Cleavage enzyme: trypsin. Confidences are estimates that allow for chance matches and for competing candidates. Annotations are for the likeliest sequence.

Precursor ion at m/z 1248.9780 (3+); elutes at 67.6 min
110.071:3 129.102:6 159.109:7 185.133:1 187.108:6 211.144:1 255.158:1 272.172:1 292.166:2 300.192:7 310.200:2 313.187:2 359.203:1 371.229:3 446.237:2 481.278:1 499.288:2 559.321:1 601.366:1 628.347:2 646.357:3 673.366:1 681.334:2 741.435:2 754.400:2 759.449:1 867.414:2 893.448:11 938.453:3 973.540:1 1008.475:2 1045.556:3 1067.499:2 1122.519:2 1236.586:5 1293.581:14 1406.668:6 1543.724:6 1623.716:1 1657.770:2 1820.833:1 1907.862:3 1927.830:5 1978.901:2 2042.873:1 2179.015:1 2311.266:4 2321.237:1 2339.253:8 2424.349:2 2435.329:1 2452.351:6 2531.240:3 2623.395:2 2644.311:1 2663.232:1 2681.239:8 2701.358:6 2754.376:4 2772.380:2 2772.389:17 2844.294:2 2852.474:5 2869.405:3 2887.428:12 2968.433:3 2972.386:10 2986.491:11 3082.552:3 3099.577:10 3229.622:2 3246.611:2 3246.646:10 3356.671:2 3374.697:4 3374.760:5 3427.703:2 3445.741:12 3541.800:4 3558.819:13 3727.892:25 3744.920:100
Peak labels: parent 3744.920 | y12 1293.581 | y33 3558.819 | y32 3445.741 | y27 2887.428 | y28 2986.491 | y8 893.448 | y30 3246.646 | y29 3099.577 | b22 2339.253 | b3 300.192 | b23 2452.351 | b2 187.108 | y14 1543.724 | y13 1406.668 | y25 2701.358 | b27 2852.474 | y31 3374.697 | a22 2311.266 | y33-NH3 3541.800 | y26-H2O 2754.376 | imm. H 110.071 | b4 371.229 | y27-H2O 2869.405 | y17 1907.862 | y23 2531.240 | y29-NH3 3082.552 | b6 646.357 | y26 2772.380 | y32-H2O 3427.703 | a23 2424.349 | b6-H2O 628.347 | y15 1657.770 | y30-NH3 3229.622 | y31-H2O 3356.671 | y10 1122.519 | internal LAQ 313.187 | b5 499.288 | y18 1978.901 | b25 2623.395 | y4 446.237 | y9 1008.475 | b7-H2O 741.435 | y6 673.366 | b7 759.449 | y20 2179.015 | y2 272.172 | b22-H2O 2321.237 | y3 359.203 | y5 559.321 | b23-NH3 2435.329 | y24 2644.311 | y16 1820.833 | b5-H2O 481.278 | b9 973.540
Top hit: SVLAQFLVDAGIRPVSIASYNHLGNNDGYNLSSPR
Confidence in the match: almost certain, 99%
Runners-up: none close
Molecular formula: C165H258N48O52
Mass error: +2.7 ppm
Order not fixed by the main ion series: S1-V2, R13-V15, S16-I17, G24-N25, G28-Y29, P34-R35